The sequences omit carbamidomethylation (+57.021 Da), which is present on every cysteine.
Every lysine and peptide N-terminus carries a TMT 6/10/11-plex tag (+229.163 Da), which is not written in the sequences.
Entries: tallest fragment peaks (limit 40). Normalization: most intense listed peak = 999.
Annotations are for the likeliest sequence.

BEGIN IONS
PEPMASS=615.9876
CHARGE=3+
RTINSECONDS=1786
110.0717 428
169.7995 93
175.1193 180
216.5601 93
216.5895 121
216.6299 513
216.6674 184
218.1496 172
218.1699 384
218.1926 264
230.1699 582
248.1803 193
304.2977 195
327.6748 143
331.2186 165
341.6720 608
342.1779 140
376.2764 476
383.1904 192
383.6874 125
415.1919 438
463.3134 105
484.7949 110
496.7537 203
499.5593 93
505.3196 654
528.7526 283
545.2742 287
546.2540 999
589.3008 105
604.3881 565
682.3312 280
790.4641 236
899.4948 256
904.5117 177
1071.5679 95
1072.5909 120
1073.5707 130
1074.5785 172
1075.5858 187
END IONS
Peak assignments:
376.2764 y_1 +K
505.3196 y_2 +E
604.3881 y_3 +V
790.4641 y_4 +W
904.5117 y_5 +N
545.2742 b_3 +EGE
682.3312 b_4 +H
341.6720 b_4(2+)
415.1919 b_5(2+) +M(ox)
528.7526 b_7(2+) +IN
331.2186 a_1
110.0717 imm H
230.1699 cleaved tag
Leading candidate: EGEHM(ox)INWVEK - probable
Formula: C76[13C]8H130N18[15N]2O24S
Precursor error: -4.7 ppm
Bonds covered: 8 of 10
Observed mass: 1844.941 Da
Order taken from the database: E1-E3

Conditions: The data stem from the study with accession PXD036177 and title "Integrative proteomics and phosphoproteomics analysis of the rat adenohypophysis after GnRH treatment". Sample organism: Rattus norvegicus. Sample details: material: adenohypophysis; multiplexed conditions: negative control and GnRH (gonadorelin) treated. Proteins were cut into peptides with trypsin. Fragment spectra were generated by HCD and measured on Q Exactive HF.